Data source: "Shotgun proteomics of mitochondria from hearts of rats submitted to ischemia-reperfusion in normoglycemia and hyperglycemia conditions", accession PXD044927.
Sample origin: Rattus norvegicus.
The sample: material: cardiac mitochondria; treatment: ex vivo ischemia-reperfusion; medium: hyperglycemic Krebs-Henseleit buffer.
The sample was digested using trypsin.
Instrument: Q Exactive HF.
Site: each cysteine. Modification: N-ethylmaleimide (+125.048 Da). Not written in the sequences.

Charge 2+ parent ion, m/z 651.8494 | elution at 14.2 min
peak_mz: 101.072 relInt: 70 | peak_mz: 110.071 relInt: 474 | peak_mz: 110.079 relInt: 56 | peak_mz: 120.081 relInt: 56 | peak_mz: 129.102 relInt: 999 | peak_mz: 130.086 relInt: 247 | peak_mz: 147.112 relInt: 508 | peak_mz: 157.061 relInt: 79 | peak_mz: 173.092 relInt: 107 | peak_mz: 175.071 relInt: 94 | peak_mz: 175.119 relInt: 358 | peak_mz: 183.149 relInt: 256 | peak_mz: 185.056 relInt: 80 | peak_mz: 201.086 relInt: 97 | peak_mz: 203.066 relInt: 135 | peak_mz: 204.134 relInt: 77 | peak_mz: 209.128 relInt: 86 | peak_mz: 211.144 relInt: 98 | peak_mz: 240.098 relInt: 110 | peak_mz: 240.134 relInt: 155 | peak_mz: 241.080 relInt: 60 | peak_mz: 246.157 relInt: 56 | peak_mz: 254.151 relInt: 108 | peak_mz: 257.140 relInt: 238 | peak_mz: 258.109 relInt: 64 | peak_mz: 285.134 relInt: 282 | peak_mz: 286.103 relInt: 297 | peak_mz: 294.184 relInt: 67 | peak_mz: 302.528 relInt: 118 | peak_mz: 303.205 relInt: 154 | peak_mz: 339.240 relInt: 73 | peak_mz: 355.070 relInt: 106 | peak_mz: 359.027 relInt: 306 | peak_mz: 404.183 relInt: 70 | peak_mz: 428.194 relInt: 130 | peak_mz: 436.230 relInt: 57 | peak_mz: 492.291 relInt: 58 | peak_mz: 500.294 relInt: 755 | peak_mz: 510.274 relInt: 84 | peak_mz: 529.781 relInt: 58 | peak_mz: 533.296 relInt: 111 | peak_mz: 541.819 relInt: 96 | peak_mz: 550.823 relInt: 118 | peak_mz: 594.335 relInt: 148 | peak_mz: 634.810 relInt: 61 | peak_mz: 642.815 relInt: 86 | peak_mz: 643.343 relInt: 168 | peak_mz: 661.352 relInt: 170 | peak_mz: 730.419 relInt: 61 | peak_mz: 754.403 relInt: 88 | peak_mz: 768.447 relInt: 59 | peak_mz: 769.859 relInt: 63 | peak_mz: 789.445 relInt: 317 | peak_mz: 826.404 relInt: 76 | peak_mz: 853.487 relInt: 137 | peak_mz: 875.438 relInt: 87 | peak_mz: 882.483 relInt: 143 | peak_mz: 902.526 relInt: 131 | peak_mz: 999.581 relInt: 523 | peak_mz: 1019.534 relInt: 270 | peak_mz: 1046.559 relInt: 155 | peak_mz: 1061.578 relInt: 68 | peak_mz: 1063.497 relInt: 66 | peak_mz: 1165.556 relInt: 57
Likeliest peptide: DSTPIKQTEGVK 0.99
Modifications: none
Error: +1.2 ppm
Bond coverage: 10 of 11
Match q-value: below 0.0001
Observed mass: 1301.684 Da
Residues whose order the peaks leave open: G10-V11
What each peak is: imm Q (101.072) | y1-18 (129.102) | y1-17 (130.086) | y1 (147.112) | a2 (175.071) | b2-18 (185.056) | b2 (203.066) | b3-18 (286.103) | y3 (303.205) | int(PIK) (339.240) | b8^2 (436.230) | y9^2 (500.294) | y5 (533.296) | y10-18^2 (541.819) | y10^2 (550.823) | y11^2 (594.335) | y6 (661.352) | y7 (789.445) | y8 (902.526) | y9 (999.581)